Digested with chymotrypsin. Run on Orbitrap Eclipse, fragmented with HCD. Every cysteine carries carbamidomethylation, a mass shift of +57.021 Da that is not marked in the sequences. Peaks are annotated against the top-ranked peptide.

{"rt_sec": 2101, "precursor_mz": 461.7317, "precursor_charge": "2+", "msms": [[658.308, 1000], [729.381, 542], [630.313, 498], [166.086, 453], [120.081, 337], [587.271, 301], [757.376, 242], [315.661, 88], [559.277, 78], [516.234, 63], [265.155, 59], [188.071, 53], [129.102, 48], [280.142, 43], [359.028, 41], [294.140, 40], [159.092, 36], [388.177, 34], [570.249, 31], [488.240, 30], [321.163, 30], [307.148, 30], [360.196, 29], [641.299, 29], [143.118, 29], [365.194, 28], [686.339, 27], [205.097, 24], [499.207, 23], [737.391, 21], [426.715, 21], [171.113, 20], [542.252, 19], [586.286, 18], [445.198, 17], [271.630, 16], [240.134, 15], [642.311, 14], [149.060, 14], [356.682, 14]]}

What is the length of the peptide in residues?
It has 9 residues.

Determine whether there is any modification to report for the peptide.
Modifications to report: none.

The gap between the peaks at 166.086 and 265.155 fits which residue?
Gap: 99.069 | Match: valine (V) | Residue mass: 99.068

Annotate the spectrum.
Imm-F (120.081), AV-CO internal (143.118), y1 (166.086), AV internal (171.113), y2 (265.155), b6++ (294.140), b3 (388.177), b4 (445.198), a5 (488.240), b5-NH3 (499.207), b5 (516.234), a6 (559.277), b6-NH3 (570.249), b6 (587.271), a7 (630.313), b7 (658.308), a8 (729.381), b8 (757.376)

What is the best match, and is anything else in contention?
* ACRGAAAVF, 0.99

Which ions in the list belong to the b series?
b3, b4, b5, b6, b7 and b8.